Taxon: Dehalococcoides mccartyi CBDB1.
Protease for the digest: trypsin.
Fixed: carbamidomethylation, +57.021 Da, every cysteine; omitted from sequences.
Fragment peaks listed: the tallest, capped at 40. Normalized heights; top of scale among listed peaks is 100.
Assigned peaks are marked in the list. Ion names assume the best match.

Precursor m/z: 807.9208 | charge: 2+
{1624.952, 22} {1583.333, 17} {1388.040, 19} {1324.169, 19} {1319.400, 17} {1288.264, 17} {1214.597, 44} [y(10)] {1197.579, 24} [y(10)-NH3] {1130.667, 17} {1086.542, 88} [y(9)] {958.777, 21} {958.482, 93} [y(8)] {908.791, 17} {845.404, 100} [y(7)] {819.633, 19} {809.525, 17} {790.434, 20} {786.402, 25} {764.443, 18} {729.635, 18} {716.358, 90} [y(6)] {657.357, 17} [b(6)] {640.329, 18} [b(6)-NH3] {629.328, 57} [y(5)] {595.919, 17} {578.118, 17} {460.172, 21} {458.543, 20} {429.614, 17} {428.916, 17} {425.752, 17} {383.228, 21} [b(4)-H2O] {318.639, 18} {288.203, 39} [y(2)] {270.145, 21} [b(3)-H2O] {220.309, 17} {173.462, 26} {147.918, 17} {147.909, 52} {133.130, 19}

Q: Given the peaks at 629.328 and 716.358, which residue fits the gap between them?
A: The peaks are 87.030 apart, matching serine (S) with residue mass 87.032.

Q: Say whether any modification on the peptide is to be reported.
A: Modifications to report: none.

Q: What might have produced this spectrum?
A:
- ISSLQQLESPEDLR - 99%